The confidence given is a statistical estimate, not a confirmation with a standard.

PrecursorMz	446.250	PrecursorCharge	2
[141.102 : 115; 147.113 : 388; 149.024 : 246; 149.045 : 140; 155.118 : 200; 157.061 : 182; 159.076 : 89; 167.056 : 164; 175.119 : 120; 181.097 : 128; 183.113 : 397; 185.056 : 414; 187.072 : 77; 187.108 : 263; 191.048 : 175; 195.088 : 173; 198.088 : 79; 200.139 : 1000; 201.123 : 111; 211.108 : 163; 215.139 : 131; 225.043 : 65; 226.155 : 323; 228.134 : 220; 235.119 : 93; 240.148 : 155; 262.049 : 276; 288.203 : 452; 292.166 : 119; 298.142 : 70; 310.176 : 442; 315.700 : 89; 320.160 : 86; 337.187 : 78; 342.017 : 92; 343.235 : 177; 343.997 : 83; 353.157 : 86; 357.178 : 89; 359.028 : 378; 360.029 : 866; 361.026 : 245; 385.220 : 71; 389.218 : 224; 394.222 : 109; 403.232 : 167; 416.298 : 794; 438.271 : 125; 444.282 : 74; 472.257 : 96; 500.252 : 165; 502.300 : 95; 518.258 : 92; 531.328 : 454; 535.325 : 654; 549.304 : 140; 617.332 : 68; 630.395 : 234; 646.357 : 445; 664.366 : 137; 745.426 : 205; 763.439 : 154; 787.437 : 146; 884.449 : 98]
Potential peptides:
* NLEPKYK, probability 98%
Elemental formula: C41H66N10O12 | Monoisotopic mass: 890.4862 Da | Intensity explained: 29% | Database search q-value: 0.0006
Fragment assignments: {"147.11": "y1", "310.18": "y2", "438.27": "y3", "535.33": "y4", "664.37": "y5", "228.13": "b2", "357.18": "b3", "292.17": "y2-H2O", "646.36": "y5-H2O", "211.11": "b2-NH3", "200.14": "a2", "389.22": "int. PKY", "518.26": "int. EPKY"}
Probable second peptide in the scan: KGYVTPVK (2+), giving y3 343.24, y4 444.28, b5 549.30, b7 745.43, y7 763.44

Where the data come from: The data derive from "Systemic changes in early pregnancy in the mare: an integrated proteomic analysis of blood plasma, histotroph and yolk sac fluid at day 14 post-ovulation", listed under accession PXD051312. Sample species: Equus caballus. Plasma lysed in Na2CO3 with inhibitors, sonicated, urea/thiourea denatured, reduced (DTT), alkylated (iodoacetamide), Lys-C/trypsin digested, lipids precipitated with formic acid, desalted; processed in batches of 12; LC-MS/MS on Orbitrap (Exactive Plus / Exploris 480). The enzyme used for digestion was trypsin. Precursors were fragmented using HCD.